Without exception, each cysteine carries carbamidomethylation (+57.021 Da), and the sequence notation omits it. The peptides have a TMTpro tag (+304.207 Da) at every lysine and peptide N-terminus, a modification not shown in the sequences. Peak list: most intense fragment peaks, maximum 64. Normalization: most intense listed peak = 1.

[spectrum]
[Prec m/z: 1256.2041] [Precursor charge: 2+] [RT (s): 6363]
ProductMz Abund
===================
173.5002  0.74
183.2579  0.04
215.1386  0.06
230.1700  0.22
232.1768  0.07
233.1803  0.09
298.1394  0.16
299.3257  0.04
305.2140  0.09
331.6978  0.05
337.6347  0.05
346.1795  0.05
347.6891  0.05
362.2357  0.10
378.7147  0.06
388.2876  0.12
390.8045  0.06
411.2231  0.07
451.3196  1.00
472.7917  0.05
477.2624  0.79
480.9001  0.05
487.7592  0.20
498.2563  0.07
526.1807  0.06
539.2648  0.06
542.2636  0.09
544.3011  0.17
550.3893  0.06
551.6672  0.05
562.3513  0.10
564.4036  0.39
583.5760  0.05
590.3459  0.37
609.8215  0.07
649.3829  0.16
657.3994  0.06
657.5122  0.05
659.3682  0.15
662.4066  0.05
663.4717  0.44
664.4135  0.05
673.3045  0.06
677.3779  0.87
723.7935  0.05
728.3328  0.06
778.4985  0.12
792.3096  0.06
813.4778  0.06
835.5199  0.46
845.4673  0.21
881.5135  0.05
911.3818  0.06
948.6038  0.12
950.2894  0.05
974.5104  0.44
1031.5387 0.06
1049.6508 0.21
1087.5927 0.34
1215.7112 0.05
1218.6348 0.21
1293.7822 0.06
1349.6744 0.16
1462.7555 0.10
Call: GDLSPAELMMLTIGDVIK
Probability correct: 99%
Mods: only the fixed ones
Theoretical neutral mass: 2510.3985 Da
Share of listed intensity explained: 70%
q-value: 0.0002
Neutral mass: 2510.394 Da
Order not fixed by the main ion series: P5-A6
Peak labels: internal-LT = 215.1386; internal-PAE = 298.1394; tag ion = 305.2140; internal-MLT = 346.1795; b1 = 362.2357; internal-PAEL = 411.2231; y1 = 451.3196; b2 = 477.2624; internal-PAELM = 542.2636; a3 = 562.3513; y2 = 564.4036; b3 = 590.3459; a4 = 649.3829; b4-H2O = 659.3682; y3 = 663.4717; internal-PAELMM = 673.3045; b4 = 677.3779; y4 = 778.4985; y5 = 835.5199; b6 = 845.4673; y6 = 948.6038; b7 = 974.5104; y7 = 1049.6508; b8 = 1087.5927; b9 = 1218.6348; y9 = 1293.7822; b10 = 1349.6744; b11 = 1462.7555

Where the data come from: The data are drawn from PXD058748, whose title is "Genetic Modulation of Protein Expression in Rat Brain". The sample comes from Rattus norvegicus. Sample details: material: whole brain. The protein sample was treated with trypsin for digestion. Instrument: Orbitrap Fusion, HCD.